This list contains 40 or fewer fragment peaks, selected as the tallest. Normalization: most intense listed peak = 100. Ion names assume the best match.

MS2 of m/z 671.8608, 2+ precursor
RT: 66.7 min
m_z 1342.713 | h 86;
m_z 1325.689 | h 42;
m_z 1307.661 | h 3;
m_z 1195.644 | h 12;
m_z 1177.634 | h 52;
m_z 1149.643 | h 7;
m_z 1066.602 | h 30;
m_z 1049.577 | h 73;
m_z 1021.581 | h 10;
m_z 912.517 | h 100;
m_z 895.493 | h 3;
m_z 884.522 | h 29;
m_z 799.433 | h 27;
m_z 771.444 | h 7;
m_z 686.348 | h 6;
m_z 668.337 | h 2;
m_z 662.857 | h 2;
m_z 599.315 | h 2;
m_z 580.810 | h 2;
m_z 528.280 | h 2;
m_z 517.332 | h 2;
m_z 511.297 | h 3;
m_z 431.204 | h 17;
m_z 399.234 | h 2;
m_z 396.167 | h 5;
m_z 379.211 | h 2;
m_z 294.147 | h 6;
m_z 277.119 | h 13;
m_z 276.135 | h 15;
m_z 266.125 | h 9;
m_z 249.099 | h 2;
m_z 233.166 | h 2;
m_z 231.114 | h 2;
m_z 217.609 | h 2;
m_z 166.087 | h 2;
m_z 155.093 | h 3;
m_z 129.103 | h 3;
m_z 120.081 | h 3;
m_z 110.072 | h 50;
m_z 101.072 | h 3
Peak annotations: 166.087 = y1; 294.147 = y2; 431.204 = y3; 399.234 = b3; 528.280 = b4; 599.315 = b5; 686.348 = b6; 799.433 = b7; 912.517 = b8; 1049.577 = b9; 1177.634 = b10; 276.135 = y2-H2O; 277.119 = y2-NH3; 668.337 = b6-H2O; 895.493 = b8-NH3; 580.810 = b10-NH3++; 884.522 = a8; 1021.581 = a9; 1149.643 = a10; 662.857 = parent-H2O++; 1342.713 = parent; 266.125 = internal-HQ; 379.211 = internal-LHQ; 101.072 = Imm-Q; 110.072 = Imm-H; 120.081 = Imm-F
Leading candidate: RLEEASLLHQF
Confidence: almost certain, 99%
Could also be: none in contention
Mods: none; Theoretical neutral mass: 1341.7041 Da; Matched intensity: 82%; Cleavages seen: 8 of 10; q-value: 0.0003; Protein: Spectrin beta chain, non-erythrocytic 1 (SPTBN1, Q01082); Observed mass: 1341.707 Da

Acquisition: Species of origin: Homo sapiens. Experimental condition: extract: MHC class I immunoprecipitated peptides. Sample preparation did not include digestion with a protease. The mass spectrometer used for acquisition was orbitrap.